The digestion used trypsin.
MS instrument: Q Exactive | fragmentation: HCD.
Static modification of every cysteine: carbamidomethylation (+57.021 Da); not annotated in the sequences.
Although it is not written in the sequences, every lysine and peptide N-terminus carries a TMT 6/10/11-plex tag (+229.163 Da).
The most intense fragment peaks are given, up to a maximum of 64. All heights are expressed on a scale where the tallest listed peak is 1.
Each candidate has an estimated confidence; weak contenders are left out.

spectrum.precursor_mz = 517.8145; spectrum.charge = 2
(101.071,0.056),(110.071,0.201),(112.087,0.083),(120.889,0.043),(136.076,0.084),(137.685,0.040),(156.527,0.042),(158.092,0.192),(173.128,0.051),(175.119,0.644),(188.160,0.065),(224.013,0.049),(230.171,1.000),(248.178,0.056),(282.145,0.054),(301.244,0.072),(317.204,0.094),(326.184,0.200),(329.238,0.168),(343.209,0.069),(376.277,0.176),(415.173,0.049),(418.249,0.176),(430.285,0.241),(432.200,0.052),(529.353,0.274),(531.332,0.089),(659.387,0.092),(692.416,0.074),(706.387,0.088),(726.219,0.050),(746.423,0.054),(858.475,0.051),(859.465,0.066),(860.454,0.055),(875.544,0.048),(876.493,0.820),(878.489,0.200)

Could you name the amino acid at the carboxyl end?
That is arginine (R).

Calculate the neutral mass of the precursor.
1033.614 Da, calculated as (m/z − 1.00728) × 2.

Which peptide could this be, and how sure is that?
VTVYPAR, highly likely

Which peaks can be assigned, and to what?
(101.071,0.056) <unassigned>,(110.071,0.201) <unassigned>,(112.087,0.083) <immonium R-NH3>,(120.889,0.043) <unassigned>,(136.076,0.084) <immonium Y>,(137.685,0.040) <unassigned>,(156.527,0.042) <unassigned>,(158.092,0.192) <y1-NH3>,(173.128,0.051) <unassigned>,(175.119,0.644) <y1>,(188.160,0.065) <unassigned>,(224.013,0.049) <unassigned>,(230.171,1.000) <tag ion>,(248.178,0.056) <unassigned>,(282.145,0.054) <unassigned>,(301.244,0.072) <a1>,(317.204,0.094) <unassigned>,(326.184,0.200) <y3-NH3>,(329.238,0.168) <b1>,(343.209,0.069) <y3>,(376.277,0.176) <unassigned>,(415.173,0.049) <unassigned>,(418.249,0.176) <unassigned>,(430.285,0.241) <b2>,(432.200,0.052) <unassigned>,(529.353,0.274) <b3>,(531.332,0.089) <unassigned>,(659.387,0.092) <unassigned>,(692.416,0.074) <b4>,(706.387,0.088) <y6>,(726.219,0.050) <unassigned>,(746.423,0.054) <unassigned>,(858.475,0.051) <unassigned>,(859.465,0.066) <unassigned>,(860.454,0.055) <unassigned>,(875.544,0.048) <unassigned>,(876.493,0.820) <unassigned>,(878.489,0.200) <unassigned>

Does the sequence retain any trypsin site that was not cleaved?
None.